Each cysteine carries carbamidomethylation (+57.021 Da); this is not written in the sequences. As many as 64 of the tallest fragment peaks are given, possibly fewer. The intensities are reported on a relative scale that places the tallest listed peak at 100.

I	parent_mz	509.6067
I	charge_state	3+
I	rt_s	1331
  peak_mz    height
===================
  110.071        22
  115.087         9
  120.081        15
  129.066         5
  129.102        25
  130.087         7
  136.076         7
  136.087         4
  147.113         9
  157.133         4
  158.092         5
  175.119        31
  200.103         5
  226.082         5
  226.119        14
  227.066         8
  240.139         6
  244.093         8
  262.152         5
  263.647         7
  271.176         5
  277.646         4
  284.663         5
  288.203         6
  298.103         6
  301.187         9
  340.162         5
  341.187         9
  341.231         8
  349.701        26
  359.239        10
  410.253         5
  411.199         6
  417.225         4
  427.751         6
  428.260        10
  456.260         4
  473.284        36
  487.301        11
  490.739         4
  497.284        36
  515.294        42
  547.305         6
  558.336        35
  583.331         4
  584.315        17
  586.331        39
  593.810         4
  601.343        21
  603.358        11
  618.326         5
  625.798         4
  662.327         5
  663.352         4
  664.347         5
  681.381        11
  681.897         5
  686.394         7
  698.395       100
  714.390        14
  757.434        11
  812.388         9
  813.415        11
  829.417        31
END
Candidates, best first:
  RALSSAQDPQNALR, 0.99
Modified residues: none
Calculated mass: 1525.7961 Da
Error: +1.4 ppm
Share of listed intensity explained: 70%
Order not shown by the fragments: R1-L3
Fragment matches: 698.395 = y6 | 515.294 = b5 | 586.331 = b6 | 497.284 = b5-H2O | 473.284 = y4 | 558.336 = a6 | 175.119 = y1 | 829.417 = b8 | 349.701 = y6^2 | 601.343 = y5 | 584.315 = y5-NH3 | 226.119 = int. PQ | 714.390 = b7 | 487.301 = a5 | 813.415 = y7 | 428.260 = b4 | 359.239 = y3 | 341.187 = y6-NH3^2 | 812.388 = b8-NH3 | 244.093 = int. QD | 341.231 = b3 | 686.394 = a7 | 288.203 = y2 | 411.199 = int. PQNA | 340.162 = int. PQN | 410.253 = b4-H2O | 158.092 = y1-NH3 | 200.103 = int. AQ | 284.663 = b6-H2O^2 | 271.176 = y2-NH3 | 456.260 = y4-NH3

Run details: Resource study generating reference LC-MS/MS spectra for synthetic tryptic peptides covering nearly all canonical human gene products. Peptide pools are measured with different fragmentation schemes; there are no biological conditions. These are HCD spectra. Material: synthetic peptides.